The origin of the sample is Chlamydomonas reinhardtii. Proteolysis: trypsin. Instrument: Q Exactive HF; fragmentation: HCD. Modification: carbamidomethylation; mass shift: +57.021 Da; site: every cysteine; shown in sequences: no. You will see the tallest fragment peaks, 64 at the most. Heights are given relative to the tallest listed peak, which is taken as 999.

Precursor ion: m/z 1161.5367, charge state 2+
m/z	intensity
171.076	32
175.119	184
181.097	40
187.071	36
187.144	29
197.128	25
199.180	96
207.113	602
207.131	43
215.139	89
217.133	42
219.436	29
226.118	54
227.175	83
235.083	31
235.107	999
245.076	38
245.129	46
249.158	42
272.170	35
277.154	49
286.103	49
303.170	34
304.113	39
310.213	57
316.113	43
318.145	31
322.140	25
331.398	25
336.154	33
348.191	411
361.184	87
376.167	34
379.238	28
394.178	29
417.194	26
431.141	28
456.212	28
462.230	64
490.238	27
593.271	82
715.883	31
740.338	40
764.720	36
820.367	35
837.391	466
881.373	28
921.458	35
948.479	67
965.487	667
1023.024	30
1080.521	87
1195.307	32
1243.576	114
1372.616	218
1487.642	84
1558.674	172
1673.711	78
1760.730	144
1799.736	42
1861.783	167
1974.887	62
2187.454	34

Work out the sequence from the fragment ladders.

The precursor at m/z 1161.5367, charge 2+, has a neutral mass of 2321.059 Da.

For the y series, read from the C-terminus and start from water plus a proton (19.018):
y1 175.119: +156.101 = R
y 361.184: +186.065 = perhaps W, or A + D, or E + G (order unknown)
y 462.230: +101.046 = T
y 593.271: +131.041 = M
y 740.338: +147.067 = F
y 837.391: +97.053 = P
y 965.487: +128.096 = K
y 1080.521: +115.034 = D
y 1243.576: +163.055 = Y
y 1372.616: +129.040 = E
y 1487.642: +115.026 = D
y 1558.674: +71.032 = A
y 1673.711: +115.037 = D
y 1760.730: +87.019 = S
y 1861.783: +101.053 = T
From the final y ion to the whole peptide (MH+): 460.28 = a gap of unknown composition

b series, N-terminal end first, starting from the mass of a proton (1.007):
b2 235.107: +234.100 = perhaps A + Y, or F + S, or H + P (order unknown)
b3 348.191: +113.084 = L/I

From b 348.191, y 1861.783 and the neutral mass: 113.10 = L/I

The steps fix <234.100>LLTSDADEYDKPFMT<186.065>R, where a mass stands for residues that they leave open. Each L may be isoleucine.

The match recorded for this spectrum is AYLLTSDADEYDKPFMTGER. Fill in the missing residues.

The gap of 234.100 is AY, calculated 234.100.
The gap of 186.065 is GE, calculated 186.064.
The peptide's calculated mass is 2321.052 Da.

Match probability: 99%
Assigned peaks: 235.107 b2+; 965.487 y8+; 207.113 a2+; 837.391 y7+; 348.191 b3+; 1372.616 y11+; 175.119 y1+; 1558.674 y13+; 1861.783 y16+; 1760.730 y15+; 1243.576 y10+; 199.180 int(LL-CO); 215.139 int(LT); 361.184 y3+; 1080.521 y9+; 1487.642 y12+; 227.175 int(LL); 593.271 y5+; 1673.711 y14+; 462.230 y4+; 1974.887 y17+; 286.103 int(TSD-H2O); 277.154 int(YL); 245.129 int(PF); 316.113 int(ADE); 249.158 int(YL-CO); 217.133 int(PF-CO); 740.338 y6+; 304.113 int(TSD); 245.076 int(DE); 187.071 int(DA); 820.367 y7-NH3+; 376.167 int(PFM); 187.144 int(LT-CO); 431.141 int(DADE); 197.128 int(LT-H2O)